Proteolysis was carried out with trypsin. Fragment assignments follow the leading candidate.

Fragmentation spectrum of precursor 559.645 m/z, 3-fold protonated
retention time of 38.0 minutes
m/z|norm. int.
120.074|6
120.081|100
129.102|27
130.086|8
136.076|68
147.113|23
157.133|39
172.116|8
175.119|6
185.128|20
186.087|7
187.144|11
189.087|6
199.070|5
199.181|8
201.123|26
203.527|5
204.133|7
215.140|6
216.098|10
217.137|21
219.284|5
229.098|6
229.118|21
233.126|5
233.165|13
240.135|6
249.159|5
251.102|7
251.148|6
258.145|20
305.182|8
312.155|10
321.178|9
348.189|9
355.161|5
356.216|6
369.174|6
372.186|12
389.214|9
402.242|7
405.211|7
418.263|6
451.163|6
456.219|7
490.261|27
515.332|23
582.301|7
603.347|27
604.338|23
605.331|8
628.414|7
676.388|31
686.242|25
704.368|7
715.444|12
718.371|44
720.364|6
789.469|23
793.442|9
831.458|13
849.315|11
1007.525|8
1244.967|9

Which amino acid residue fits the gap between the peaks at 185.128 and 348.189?
The gap comes to 163.061. The residue that fits is tyrosine (Y), residue mass 163.063.

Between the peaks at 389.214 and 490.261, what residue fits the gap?
Gap of 101.047 observed, consistent with residue mass 101.048 for threonine (T).

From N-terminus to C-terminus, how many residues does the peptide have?
Its length is 15 residues.

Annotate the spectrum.
147.113	y1 +K
389.214	y3 +NQ
490.261	y4 +T
603.347	y5 +L
718.371	y6 +D
831.458	y7 +L
185.128	b2 +AL
348.189	b3 +Y
129.102	y1-18
130.086	y1-17
258.145	y2-17
372.186	y3-17
157.133	a2
405.211	int(YLQ)
136.076	immonium Y

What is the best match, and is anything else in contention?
{"ALYLQSGLLDLTNQK": 0.99}

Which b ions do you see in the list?
b2 and b3.